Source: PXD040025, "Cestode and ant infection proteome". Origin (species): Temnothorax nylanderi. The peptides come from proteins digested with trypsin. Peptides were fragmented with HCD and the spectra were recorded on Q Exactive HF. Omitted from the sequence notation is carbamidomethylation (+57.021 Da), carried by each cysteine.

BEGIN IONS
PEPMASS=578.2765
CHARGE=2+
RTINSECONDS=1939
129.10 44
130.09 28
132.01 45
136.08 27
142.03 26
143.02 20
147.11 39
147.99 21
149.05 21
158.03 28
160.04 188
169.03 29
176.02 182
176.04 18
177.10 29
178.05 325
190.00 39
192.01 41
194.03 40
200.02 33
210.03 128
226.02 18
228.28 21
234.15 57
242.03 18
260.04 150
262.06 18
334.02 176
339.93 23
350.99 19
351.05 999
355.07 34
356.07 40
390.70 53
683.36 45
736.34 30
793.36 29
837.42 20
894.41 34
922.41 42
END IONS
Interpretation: RFPGYDGESK [90%]
Modifications: none | Elemental formula: C51H74N14O17 | Mass error: +2.4 ppm | Explained intensity: 10% | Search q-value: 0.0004
Fragment assignments: {"y1-18": 129.10, "y1-17": 130.09, "immonium Y": 136.08, "y1": 147.11, "y2": 234.15, "b6": 736.34, "b7": 793.36, "a8": 894.41, "b8": 922.41}